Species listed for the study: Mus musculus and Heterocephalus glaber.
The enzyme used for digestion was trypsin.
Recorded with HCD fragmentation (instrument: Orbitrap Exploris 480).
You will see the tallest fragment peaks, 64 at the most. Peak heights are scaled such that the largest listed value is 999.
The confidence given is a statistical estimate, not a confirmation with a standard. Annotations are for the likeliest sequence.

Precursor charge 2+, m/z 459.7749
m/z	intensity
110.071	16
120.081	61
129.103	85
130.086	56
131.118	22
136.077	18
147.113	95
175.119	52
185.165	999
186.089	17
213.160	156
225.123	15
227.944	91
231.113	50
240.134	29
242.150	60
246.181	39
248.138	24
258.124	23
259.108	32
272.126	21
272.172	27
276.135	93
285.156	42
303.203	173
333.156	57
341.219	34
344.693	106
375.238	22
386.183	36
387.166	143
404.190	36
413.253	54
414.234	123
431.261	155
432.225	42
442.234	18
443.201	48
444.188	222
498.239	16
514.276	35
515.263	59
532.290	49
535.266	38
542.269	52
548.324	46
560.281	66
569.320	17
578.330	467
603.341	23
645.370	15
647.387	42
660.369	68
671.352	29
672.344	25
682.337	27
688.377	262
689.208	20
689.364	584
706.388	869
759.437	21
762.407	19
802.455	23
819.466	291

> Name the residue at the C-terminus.
Lysine (K)

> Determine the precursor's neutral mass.
917.535 Da [(m/z − 1.00728) × 2].

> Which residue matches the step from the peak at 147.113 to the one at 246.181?
The residue mass of valine (V) is 99.068, which matches the gap of 99.068.

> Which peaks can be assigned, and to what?
mz,ion
147.11,y(1) +K
246.18,y(2) +V
303.20,y(3) +G
431.26,y(4) +Q
578.33,y(5) +F
706.39,y(6) +Q
819.47,y(7) +I
213.16,b(2) +VI
341.22,b(3) +Q
129.10,y(1)-H2O
130.09,y(1)-NH3
413.25,y(4)-H2O
414.23,y(4)-NH3
689.36,y(6)-NH3
802.46,y(7)-NH3
185.17,a(2)
186.09,int QG
242.15,int IQ
248.14,int QF-CO
276.14,int QF
285.16,int QGV
333.16,int FQG
404.19,int QFQ
432.23,int FQGV
120.08,imm F

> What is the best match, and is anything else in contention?
VIQFQGVK
Probability correct: 99%
Not ruled out: n/a